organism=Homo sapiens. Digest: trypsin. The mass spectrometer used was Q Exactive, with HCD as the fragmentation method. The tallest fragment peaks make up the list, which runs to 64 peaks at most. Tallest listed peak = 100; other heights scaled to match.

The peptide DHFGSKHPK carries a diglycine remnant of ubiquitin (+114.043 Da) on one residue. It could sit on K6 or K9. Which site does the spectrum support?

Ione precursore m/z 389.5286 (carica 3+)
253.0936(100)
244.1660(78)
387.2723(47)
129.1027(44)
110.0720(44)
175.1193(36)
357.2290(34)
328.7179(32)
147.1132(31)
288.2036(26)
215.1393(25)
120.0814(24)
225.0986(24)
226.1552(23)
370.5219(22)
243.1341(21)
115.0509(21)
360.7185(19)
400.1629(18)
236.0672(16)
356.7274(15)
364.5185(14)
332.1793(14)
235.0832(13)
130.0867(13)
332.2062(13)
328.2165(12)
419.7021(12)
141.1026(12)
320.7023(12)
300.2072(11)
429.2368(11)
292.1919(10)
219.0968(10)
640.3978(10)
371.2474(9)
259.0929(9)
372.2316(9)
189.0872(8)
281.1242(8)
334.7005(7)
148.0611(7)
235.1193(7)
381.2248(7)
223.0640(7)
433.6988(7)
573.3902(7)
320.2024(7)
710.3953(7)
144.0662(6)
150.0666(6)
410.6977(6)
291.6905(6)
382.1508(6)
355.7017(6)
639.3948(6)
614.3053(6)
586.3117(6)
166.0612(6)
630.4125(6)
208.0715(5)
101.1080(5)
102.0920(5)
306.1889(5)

K6, not K9, is consistent with y1 at 147.1132, y2 at 244.1660 and y3 at 381.2248. The site of modification is K6; the peptide is DHFGSK(+114.04)HPK.

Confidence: 99%
Assigned peaks:
b2 253.09
y2 244.17
y1-H2O 129.10
immonium H 110.07
y1 147.11
immonium F 120.08
a2 225.10
y2-H2O 226.16
b3 400.16
b2-H2O 235.08
y1-NH3 130.09
y3 381.22
y5 710.40
b3-H2O 382.15
y5++ 355.70
immonium K 101.11